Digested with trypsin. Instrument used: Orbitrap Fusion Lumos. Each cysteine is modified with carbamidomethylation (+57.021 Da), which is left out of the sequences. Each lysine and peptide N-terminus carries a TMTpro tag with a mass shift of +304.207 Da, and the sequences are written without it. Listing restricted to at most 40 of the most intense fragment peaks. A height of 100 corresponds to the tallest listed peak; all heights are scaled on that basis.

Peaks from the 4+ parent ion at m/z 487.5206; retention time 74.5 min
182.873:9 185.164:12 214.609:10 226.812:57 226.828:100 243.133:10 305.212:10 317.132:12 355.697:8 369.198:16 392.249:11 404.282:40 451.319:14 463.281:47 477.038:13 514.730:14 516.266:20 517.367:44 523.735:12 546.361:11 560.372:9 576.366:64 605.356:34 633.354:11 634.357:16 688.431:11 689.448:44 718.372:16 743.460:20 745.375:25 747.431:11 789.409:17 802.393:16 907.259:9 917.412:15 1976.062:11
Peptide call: SALLVLEDGTQFHGR, probability 0.99
Monoisotopic mass: 1946.0546 Da; Error: -0.7 ppm; Explained intensity: 37%; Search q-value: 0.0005; Precursor neutral mass: 1946.053 Da; Order not fixed by the main ion series: V5-L6, T10-Q11, H13-R15
Peak annotations:
ion	m/z
b3	576.366
b2	463.281
b4	689.448
y6	745.375
y4	516.266
y7	802.393
y3	369.198
y8	917.412
y9-H2O^2	514.730
y9^2	523.735
b1	392.249
tag ion	305.212